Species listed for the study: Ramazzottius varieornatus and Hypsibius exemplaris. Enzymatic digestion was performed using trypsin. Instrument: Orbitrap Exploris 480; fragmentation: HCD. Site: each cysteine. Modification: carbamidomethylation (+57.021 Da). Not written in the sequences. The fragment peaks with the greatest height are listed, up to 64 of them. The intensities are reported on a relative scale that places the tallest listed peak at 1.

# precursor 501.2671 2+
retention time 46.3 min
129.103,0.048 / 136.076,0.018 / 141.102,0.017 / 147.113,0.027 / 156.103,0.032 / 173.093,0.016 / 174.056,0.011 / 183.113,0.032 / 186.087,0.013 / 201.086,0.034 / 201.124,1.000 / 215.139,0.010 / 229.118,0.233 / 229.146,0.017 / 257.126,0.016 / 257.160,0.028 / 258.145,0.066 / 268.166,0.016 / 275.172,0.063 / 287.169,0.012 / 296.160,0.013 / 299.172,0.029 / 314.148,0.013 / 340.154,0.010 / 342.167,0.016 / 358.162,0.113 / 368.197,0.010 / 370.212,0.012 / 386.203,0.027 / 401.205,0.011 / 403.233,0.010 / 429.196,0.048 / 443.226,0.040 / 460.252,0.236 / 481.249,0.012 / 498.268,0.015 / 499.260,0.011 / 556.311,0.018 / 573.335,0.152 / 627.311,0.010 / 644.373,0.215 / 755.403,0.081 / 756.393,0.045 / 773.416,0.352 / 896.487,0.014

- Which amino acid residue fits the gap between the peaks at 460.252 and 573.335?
  A gap of 113.083 fits leucine or isoleucine (L/I), residue mass 113.084.

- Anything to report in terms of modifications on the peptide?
  None.

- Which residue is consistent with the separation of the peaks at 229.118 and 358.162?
  They sit 129.044 apart, and that matches glutamate (E) (residue mass 129.043).

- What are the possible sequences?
  DIEALGQQK - near certain, 99%

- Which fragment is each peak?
  129.103 y1-H2O
147.113 y1
173.093 int(EA-CO)
186.087 int(GQ)
201.086 int(EA)
201.124 a2
229.118 b2
257.126 int(QQ)
257.160 y2-H2O
258.145 y2-NH3
275.172 y2
287.169 y5++
299.172 int(LGQ)
314.148 int(GQQ)
340.154 b3-H2O
358.162 b3
386.203 y3-NH3
401.205 a4
403.233 y3
429.196 b4
443.226 y4-NH3
460.252 y4
556.311 y5-NH3
573.335 y5
644.373 y6
755.403 y7-H2O
756.393 y7-NH3
773.416 y7

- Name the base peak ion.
  Peak at m/z 201.124, assigned a2: the first 2 residues (DI), charge 1+, minus CO.

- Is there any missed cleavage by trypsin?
  It has none.